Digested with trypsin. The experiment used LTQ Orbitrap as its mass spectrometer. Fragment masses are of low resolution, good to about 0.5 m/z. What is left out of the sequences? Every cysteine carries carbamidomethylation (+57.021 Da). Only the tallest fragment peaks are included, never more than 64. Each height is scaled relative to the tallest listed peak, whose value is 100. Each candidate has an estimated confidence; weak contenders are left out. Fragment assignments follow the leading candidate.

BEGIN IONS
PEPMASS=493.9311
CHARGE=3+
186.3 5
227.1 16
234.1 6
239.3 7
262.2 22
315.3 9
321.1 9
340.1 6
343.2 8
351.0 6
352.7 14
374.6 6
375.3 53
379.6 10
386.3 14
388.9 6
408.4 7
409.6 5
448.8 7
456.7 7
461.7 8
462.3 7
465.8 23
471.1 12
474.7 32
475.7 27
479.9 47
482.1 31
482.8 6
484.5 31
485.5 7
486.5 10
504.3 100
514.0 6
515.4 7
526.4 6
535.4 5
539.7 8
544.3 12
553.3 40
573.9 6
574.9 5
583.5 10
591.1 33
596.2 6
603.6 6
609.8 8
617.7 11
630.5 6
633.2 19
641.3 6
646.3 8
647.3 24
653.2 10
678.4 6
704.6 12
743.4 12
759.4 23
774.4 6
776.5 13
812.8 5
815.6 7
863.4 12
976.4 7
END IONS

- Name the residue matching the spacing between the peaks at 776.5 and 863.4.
  The observed gap, 86.9, agrees with the residue mass of serine (S), 87.0.

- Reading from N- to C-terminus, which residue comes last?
  That is arginine (R).

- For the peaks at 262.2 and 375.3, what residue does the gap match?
  With a residue mass of 113.1, leucine or isoleucine (L/I) matches the gap of 113.1.

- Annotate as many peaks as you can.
  504.3: y4, 375.3: y3, 479.9: b9-18(2+), 553.3: b10(2+), 591.1: y10(2+), 484.5: b5, 647.3: b6, 262.2: y2, 352.7: y6(2+), 776.5: b7, 544.3: b10-18(2+), 704.6: y6, 863.4: b8, 653.2: b12(2+), 315.3: b6-18(2+), 609.8: b11(2+), 976.4: b9, 485.5: b5 13C, 388.9: b7(2+), 186.3: b2

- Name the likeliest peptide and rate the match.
  GKLNAYESLELSR, confident

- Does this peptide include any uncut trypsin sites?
  1 skipped, after K2.

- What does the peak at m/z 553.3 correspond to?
  The peak at m/z 553.3 is b10(2+): the first 10 residues (GKLNAYESLE), charge 2+.

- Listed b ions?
  b2, b5, b6, b7, b8, b9, b10, b11 and b12.

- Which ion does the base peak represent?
  What appears at m/z 504.3 is y4, namely the last 4 residues (ELSR), charge 1+.